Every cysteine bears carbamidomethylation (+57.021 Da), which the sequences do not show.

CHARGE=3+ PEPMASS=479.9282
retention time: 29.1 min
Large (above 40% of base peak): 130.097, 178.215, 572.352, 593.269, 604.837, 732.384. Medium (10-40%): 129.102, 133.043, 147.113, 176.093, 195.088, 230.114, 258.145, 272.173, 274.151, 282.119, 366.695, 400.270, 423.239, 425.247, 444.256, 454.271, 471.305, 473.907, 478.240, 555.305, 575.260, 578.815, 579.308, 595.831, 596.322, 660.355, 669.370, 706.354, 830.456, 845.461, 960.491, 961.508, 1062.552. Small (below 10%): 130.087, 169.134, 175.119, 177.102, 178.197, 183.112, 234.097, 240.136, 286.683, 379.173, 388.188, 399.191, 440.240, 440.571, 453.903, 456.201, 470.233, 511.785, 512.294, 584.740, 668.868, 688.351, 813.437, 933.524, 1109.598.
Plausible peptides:
1. TQVSDAKRYIEK: 99%
Modifications: none; Elemental formula: C62H104N18O21; Monoisotopic mass: 1436.7623 Da; Precursor error: +0.3 ppm; Matched intensity: 27%; Bond coverage: 6 of 11; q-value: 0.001; Precursor neutral mass: 1436.763 Da
Labelled peaks:
y10++ 604.837
y9++ 555.305
b2 230.114
y1-H2O 129.102
y11-NH3++ 660.355
y7++ 454.271
y1 147.113
y10-NH3++ 596.322
y2-H2O 258.145
y10-H2O++ 595.831
y11++ 668.868
b4-NH3 399.191
y1-NH3 130.087
y9 1109.598
y8++ 511.785

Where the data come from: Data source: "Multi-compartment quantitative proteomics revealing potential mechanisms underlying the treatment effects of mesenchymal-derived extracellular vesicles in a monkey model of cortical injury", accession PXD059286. Sample origin: Macaca mulatta. Conditions of this sample: material: depleted plasma; health: cortical injury of primary motor cortex; time: 14 days after injury (before second infusion). Cleavage enzyme: trypsin. The spectra come from Orbitrap Fusion Lumos, and fragmentation was by HCD.